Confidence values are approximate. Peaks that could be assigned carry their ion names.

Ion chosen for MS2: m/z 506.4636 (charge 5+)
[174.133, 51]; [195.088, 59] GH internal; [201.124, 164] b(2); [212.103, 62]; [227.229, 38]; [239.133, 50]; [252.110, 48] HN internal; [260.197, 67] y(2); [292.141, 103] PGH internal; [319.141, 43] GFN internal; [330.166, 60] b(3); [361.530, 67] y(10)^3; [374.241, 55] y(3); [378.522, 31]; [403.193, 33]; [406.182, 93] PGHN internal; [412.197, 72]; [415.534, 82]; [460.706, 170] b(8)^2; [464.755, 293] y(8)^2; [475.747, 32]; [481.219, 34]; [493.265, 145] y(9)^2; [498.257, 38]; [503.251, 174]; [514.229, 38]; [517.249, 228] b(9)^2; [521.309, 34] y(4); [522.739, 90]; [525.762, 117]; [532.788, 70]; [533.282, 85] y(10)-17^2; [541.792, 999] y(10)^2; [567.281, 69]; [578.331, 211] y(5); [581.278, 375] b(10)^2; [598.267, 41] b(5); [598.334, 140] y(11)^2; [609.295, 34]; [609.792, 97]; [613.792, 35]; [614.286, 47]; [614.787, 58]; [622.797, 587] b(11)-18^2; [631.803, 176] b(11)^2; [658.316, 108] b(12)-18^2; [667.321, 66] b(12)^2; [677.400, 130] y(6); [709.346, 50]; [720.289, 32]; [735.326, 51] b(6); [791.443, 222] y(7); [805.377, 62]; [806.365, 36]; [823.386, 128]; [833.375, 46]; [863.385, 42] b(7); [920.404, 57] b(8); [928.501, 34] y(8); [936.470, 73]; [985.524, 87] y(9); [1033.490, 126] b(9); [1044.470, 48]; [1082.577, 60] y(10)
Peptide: SIEMHHQGLQTALPGHNVGFNIK
Probability: 99%
Error: +2.5 ppm
From protein: Elongation factor 1-alpha (eef1a1l3, Q7ZWA1)
Location: 316-338
Measured neutral mass: 2527.282 Da

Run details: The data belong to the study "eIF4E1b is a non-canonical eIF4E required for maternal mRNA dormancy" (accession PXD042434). The biological source of the sample is Danio rerio. The peptides come from proteins digested with trypsin. Precursor fragmentation: HCD.